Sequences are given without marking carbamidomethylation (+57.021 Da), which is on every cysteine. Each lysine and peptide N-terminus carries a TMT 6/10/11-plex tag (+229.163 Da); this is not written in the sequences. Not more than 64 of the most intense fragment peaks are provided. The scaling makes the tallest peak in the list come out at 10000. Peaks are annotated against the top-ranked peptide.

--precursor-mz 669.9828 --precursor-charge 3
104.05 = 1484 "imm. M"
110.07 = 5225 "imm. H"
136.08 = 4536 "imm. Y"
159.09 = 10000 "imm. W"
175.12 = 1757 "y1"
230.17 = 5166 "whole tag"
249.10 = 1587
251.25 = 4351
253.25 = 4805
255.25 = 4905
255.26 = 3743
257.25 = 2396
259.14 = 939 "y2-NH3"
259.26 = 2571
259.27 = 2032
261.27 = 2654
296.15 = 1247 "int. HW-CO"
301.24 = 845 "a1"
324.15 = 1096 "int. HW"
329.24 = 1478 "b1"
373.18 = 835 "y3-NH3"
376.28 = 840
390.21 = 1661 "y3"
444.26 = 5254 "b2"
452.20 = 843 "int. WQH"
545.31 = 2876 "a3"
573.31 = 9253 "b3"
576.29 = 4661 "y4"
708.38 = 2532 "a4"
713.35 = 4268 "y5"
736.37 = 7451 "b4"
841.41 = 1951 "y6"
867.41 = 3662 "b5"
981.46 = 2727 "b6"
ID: VDEYMNWQHWNTR, 99%
Molecular formula: C87[13C]4H127N24[15N]O25S
Mass error: +0.3 ppm
Share of listed intensity explained: 73%
Bond coverage: 11 of 12
Species: Mytilus galloprovincialis
Order taken from the database: N11-T12

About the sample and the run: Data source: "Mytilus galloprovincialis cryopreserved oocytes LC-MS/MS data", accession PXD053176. Sample species: Mytilus galloprovincialis. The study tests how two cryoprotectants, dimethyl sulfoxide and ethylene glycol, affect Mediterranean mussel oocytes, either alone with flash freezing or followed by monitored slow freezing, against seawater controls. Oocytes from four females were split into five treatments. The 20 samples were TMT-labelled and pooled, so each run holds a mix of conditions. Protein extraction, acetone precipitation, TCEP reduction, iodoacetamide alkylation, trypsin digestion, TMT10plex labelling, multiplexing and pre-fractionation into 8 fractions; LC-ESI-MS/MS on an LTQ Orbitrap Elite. Sample conditions: material: oocytes; multiplexed conditions: seawater control, DMSO 1.5 M, ethylene glycol 1.5 M, each cryoprotectant with flash freezing or monitored slow freezing; fraction: 6. The digesting enzyme was trypsin. Data were collected on LTQ Orbitrap Elite.